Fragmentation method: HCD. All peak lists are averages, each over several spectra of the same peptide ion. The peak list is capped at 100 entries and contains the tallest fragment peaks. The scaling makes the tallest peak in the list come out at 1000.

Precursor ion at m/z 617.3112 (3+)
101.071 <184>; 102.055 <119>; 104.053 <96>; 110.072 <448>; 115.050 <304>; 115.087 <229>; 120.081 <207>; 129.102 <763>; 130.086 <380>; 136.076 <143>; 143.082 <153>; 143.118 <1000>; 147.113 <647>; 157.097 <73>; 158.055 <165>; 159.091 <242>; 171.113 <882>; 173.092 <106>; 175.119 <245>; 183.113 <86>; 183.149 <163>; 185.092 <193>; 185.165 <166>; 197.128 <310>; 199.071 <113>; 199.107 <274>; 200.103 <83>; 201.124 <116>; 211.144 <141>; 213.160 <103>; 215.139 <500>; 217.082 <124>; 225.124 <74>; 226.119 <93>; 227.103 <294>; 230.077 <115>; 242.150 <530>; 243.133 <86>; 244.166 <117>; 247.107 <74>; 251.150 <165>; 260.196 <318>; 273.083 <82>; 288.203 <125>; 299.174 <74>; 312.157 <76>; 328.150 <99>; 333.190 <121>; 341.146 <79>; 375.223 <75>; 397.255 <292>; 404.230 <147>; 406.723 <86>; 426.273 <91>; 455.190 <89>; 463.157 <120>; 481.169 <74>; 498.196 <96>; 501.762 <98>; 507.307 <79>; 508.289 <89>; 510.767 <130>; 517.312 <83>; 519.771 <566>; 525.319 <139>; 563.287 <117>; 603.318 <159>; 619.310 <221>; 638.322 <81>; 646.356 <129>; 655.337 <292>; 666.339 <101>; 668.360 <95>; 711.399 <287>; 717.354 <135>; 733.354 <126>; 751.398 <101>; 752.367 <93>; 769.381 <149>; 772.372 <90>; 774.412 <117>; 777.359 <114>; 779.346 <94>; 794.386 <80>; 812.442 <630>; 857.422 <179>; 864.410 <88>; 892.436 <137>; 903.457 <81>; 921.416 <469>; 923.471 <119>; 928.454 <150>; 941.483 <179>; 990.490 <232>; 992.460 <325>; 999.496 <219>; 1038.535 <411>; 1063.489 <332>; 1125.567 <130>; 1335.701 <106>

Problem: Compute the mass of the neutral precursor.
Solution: 1848.912 Da, which is the difference m/z − 1.00728 multiplied by 3.

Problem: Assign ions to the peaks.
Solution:
| m/z | ion |
|---|---|
| 147.113 | y1 |
| 260.196 | y2 |
| 397.255 | y3 |
| 525.319 | y4 |
| 711.399 | y5 |
| 812.442 | y6 |
| 406.723 | y6 2+ |
| 941.483 | y7 |
| 1038.535 | y8 |
| 519.771 | y8 2+ |
| 1125.567 | y9 |
| 563.287 | y9 2+ |
| 1335.701 | y11 |
| 668.360 | y11 2+ |
| 158.055 | b1 |
| 273.083 | b2 |
| 129.102 | y1-H2O |
| 130.086 | y1-NH3 |
| 507.307 | y4-H2O |
| 508.289 | y4-NH3 |
| 923.471 | y7-H2O |
| 510.767 | y8-H2O 2+ |
| 498.196 | b4-NH3 |
| 328.150 | internal PET |
| 426.273 | internal KPLS |
| 779.346 | internal PETWQH |
| 101.071 | imm. Q |
| 102.055 | imm. E |
| 110.072 | imm. H |
| 159.091 | imm. W |

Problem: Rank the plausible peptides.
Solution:
#1 [Carbamyl]-NDNKPLSPETWQHLK [98%]

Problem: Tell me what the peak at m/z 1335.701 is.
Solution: Identity of m/z 1335.701: y11 - the last 11 residues (PLSPETWQHLK), charge 1+.

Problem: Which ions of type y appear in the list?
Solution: y1, y2, y3, y4, y5, y6, y7, y8, y9 and y11.

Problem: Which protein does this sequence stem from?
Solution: Phosphoenolpyruvate carboxykinase (ATP) (pckA, P22259), residues 92 to 106.

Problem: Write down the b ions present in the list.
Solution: b1 and b2.